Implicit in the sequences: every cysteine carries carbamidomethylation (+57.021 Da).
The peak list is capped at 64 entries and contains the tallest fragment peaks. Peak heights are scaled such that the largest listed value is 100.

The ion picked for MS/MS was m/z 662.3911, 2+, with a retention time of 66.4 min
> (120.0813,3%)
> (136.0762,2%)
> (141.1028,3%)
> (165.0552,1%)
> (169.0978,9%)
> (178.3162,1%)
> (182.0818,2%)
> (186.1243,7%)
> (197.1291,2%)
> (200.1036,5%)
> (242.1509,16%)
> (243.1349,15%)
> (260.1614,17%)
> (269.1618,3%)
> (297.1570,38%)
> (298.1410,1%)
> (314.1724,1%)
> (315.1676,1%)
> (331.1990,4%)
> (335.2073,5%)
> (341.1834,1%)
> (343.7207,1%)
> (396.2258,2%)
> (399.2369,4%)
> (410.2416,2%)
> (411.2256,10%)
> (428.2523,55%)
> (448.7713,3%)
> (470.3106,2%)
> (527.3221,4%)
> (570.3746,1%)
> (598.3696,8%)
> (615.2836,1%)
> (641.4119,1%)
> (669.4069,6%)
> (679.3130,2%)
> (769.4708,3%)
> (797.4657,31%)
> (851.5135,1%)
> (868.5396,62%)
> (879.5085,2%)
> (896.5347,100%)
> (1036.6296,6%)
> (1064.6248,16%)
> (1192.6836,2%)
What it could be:
* RLTVGAAQVPAQL: 0.65
* RLTVAGAQVPAQL: 0.30
Two adjacent residues could be the other way round.
Observed mass: 1322.768 Da
Annotated peaks for the leading candidate: 260.1614 -> y2 +QL, 331.1990 -> y3 +A, 428.2523 -> y4 +P, 470.3106 -> b4, 598.3696 -> b6 +GA, 669.4069 -> b7 +A, 335.2073 -> b7(2+), 797.4657 -> b8 +Q, 399.2369 -> b8(2+), 896.5347 -> b9 +V, 448.7713 -> b9(2+), 1064.6248 -> b11 +PA, 1192.6836 -> b12 +Q, 242.1509 -> y2-18, 243.1349 -> y2-17, 314.1724 -> y3-17, 410.2416 -> y4-18, 411.2256 -> y4-17, 879.5085 -> b9-17, 570.3746 -> a6, 641.4119 -> a7, 769.4708 -> a8, 868.5396 -> a9, 1036.6296 -> a11, 141.1028 -> int. PA-28, 169.0978 -> int. PA, 197.1291 -> int. VP, 200.1036 -> int. AQ, 297.1570 -> int. PAQ, 396.2258 -> int. AQVP

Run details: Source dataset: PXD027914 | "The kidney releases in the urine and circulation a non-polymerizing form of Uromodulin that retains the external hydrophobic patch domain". Source species: Homo sapiens. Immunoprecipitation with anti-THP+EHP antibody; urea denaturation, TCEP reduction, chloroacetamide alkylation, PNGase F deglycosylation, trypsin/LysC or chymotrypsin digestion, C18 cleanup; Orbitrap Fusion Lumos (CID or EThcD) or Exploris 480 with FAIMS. Digestion was done with chymotrypsin. Frag. method: HCD.